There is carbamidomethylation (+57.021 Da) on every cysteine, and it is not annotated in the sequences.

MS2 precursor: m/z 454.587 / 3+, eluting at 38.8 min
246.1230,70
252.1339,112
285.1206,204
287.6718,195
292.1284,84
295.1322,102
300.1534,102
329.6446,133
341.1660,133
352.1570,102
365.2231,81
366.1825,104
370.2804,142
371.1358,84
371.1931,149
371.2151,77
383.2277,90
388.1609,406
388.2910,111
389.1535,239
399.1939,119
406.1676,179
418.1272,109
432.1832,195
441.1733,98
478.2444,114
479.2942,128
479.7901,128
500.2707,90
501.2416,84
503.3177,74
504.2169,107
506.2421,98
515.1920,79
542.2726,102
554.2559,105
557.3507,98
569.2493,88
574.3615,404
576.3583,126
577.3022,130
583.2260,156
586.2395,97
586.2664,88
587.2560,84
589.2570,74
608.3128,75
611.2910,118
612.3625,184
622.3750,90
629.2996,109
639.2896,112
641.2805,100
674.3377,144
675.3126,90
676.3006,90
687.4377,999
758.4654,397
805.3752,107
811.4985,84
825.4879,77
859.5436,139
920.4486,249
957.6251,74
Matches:
* QYNPTAIADLKK [0.99]
Modifications: none
Chemical formula: C61H100N16O19
Theoretical neutral mass: 1360.7351 Da
Intensity explained: 38%
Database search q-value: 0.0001
Protein match: Endothelin-converting enzyme/putative endopeptidase (SAMN05444388_108136, A0A1M5RHI3)
Precursor neutral mass: 1360.739 Da
Stretches of unproven order: Q1-Y2, P4-T5, L10-K11
Peak labels:
ion	m/z
y3+	388.2910
y4+	503.3177
y5+	574.3615
y6+	687.4377
y7+	758.4654
b2+	292.1284
b3+	406.1676
b6+	675.3126
b11++	608.3128
y3-H2O+	370.2804
b3-H2O+	388.1609
b5-H2O+	586.2664
b5-NH3+	587.2560
internal-IAD	300.1534
internal-AIAD	371.1931
internal-PTAI	383.2277

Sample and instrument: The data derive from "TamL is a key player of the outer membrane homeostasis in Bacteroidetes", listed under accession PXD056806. Sample origin: Flavobacterium johnsoniae. Conditions of this sample: medium: CYE medium. Protease for the digest: trypsin. Measurements were performed with timsTOF Pro as the instrument.